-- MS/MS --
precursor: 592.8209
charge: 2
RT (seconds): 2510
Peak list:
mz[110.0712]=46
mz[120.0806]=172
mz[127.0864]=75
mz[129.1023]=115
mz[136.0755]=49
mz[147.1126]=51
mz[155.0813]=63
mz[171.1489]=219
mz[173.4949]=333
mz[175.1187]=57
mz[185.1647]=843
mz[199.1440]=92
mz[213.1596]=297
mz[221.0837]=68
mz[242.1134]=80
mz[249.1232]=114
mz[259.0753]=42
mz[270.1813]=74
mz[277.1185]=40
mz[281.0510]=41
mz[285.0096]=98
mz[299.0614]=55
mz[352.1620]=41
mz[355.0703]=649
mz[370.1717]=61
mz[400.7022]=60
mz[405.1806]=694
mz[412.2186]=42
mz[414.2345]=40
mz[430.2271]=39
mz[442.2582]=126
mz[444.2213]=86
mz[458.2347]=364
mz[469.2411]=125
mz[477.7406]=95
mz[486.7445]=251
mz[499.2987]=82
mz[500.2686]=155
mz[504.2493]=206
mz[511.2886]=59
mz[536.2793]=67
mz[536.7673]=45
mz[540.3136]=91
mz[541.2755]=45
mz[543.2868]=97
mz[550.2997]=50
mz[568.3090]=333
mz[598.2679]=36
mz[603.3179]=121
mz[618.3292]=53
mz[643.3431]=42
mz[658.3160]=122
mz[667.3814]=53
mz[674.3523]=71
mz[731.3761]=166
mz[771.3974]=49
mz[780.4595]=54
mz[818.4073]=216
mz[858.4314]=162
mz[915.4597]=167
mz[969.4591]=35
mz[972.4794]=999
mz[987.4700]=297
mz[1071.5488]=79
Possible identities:
1. IVGPSGAVVPC(+58.01)K, probability 99%
Calculated monoisotopic mass: 1183.6271 Da
Error: +0.1 ppm
Cleavages seen: 10 of 11
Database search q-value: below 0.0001
Assigned peaks: 127.09 internal GP-CO, 129.10 y1-H2O, 147.11 y1, 155.08 internal GP, 185.16 a2, 213.16 b2, 242.11 internal GPS, 259.08 internal PC(+58.01), 270.18 b3, 400.70 y8-H2O++, 405.18 y3, 412.22 internal PSGAV, 458.23 y9++, 477.74 y10-H2O++, 486.74 y10++, 504.25 y4, 511.29 b6, 536.28 y11++, 603.32 y5, 674.35 y6, 731.38 y7, 780.46 b9, 818.41 y8, 915.46 y9, 972.48 y10, 1071.55 y11
Probable second peptide in the scan: VVESLDVGPDR/2 at m/z 593.31, with 175.12 y1, 199.14 b2, 444.22 y4, 543.29 y5, 658.32 y6, 771.40 y7, 858.43 y8, 987.47 y9

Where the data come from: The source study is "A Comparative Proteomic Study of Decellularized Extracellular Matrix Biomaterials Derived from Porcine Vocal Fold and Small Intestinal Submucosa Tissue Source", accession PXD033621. Taxonomy: Sus scrofa. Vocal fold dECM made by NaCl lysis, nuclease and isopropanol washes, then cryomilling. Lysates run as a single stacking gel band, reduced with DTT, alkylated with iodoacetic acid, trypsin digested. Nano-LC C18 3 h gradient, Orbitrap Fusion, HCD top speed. The sample: material: vocal fold; treatment: decellularized. The proteins were cleaved with trypsin. The instrument used was Orbitrap Fusion.